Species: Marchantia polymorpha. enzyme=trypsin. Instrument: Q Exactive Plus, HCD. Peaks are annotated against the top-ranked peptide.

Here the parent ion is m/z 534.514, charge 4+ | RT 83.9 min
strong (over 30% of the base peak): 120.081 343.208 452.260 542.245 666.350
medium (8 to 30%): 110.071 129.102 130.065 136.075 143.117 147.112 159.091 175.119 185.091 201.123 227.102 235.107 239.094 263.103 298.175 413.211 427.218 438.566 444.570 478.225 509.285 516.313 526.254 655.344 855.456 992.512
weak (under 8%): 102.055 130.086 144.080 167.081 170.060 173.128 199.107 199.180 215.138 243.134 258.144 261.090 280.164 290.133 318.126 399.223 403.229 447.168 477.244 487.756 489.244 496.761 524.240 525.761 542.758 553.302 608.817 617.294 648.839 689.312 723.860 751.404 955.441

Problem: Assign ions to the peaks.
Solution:
* 147.112 = y1
* 413.211 = y3
* 655.344 = y5
* 855.456 = y7
* 992.512 = y8
* 496.761 = y8^2+
* 553.302 = y9^2+
* 666.350 = y11^2+
* 444.570 = y11^3+
* 723.860 = y12^2+
* 185.091 = b2
* 298.175 = b3
* 427.218 = b4
* 542.245 = b5
* 689.312 = b6
* 129.102 = y1-H2O
* 130.086 = y1-NH3
* 258.144 = y2-H2O
* 751.404 = y6-NH3
* 487.756 = y8-H2O^2+
* 608.817 = y10-H2O^2+
* 167.081 = b2-H2O
* 280.164 = b3-H2O
* 399.223 = a4
* 173.128 = SL-CO internal
* 199.107 = PE-CO internal
* 201.123 = SL internal
* 215.138 = LE-CO internal
* 227.102 = PE internal
* 235.107 = DF-CO internal
* 243.134 = LE internal
* 263.103 = DF internal
* 477.244 = PEIH internal
* 102.055 = immonium E
* 110.071 = immonium H
* 120.081 = immonium F

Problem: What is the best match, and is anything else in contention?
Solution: PSLEDFDPEIHSIIEHEK
Confidence in the match: almost certain, 99%

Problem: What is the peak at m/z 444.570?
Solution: m/z 444.570 is y11^3+: the last 11 residues (PEIHSIIEHEK), charge 3+.

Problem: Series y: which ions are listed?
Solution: y1, y3, y5, y7, y8, y9, y11 and y12.

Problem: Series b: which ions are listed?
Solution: b2, b3, b4, b5 and b6.